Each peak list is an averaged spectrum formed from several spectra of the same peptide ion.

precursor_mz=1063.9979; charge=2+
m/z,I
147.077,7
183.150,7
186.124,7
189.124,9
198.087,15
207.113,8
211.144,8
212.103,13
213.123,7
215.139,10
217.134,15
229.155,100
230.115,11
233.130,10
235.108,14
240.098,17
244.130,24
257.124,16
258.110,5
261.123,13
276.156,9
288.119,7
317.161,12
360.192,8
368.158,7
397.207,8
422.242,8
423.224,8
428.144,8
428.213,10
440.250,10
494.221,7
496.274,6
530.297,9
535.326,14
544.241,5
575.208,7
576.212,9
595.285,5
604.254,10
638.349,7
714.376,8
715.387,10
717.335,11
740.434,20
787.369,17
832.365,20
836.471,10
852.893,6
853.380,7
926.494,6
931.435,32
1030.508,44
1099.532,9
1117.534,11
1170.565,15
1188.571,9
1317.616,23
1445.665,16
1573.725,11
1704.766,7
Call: AMTYHLDVVSAEQQMFSGL 99%
Molecular formula: C93H143N23O30S2
Calculated monoisotopic mass: 2125.9813 Da
Matched intensity: 36%
Source protein: ATP synthase epsilon chain (atpC, P0A6E6)
Position in protein: 2-20
Ion assignments: 189.124 = y2 | 276.156 = y3 | 288.119 = internal SAE | 423.224 = y4 | 604.254 = b5 | 717.335 = b6 | 787.369 = b14^2+ | 832.365 = b7 | 852.893 = b15^2+ | 853.380 = b15^2+ iso1 | 931.435 = b8 | 1030.508 = b9 | 1099.532 = b10-18 | 1117.534 = b10 | 1170.565 = b11-18 | 1188.571 = b11 | 1317.616 = b12 | 1445.665 = b13 | 1573.725 = b14 | 1704.766 = b15

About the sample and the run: Organism of origin: Escherichia coli. Acquired with HCD fragmentation.